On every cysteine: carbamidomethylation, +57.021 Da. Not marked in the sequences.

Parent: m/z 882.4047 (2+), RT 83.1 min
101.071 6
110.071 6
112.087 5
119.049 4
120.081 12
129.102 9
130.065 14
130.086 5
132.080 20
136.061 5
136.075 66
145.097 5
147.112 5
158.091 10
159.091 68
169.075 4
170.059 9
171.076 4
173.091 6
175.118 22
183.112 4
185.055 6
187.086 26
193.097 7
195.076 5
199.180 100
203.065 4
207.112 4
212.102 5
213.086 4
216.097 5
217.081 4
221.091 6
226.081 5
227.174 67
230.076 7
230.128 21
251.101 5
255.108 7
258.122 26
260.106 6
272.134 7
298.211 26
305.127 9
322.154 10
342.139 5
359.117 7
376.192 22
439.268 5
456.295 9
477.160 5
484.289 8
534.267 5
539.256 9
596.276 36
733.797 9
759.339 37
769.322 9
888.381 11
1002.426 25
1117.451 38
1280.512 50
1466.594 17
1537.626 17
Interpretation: LIAWYDNEYGYSNR
Conf.: secure
Competing matches: none found
Modifications: none | Formula: C81H110N20O25 | Monoisotopic mass: 1762.7951 Da | Precursor mass error: -0.1 ppm | Bonds covered: 11 of 13 | Observed mass: 1762.795 Da
Fragment matches: 175.12 y(1) +R; 376.19 y(3) +SN; 539.26 y(4) +Y; 596.28 y(5) +G; 759.34 y(6) +Y; 888.38 y(7) +E; 1002.43 y(8) +N; 1117.45 y(9) +D; 1280.51 y(10) +Y; 1466.59 y(11) +W; 733.80 y(11) 2+; 1537.63 y(12) +A; 769.32 y(12) 2+; 227.17 b(2) +LI; 298.21 b(3) +A; 484.29 b(4) +W; 158.09 y(1)-NH3; 272.13 y(2)-NH3; 199.18 a(2); 456.30 a(4); 193.10 int YG-CO; 221.09 int YG; 230.08 int DN; 230.13 int AW-CO; 251.10 int YS; 258.12 int AW; 359.12 int DNE; 534.27 int IAWY; 112.09 imm(R-NH3); 136.08 imm(Y); 159.09 imm(W)

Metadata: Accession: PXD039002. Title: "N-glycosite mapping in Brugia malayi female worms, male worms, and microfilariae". The specimen is from Brugia malayi. The digestion used trypsin. Instrument and fragmentation method: Q Exactive, HCD.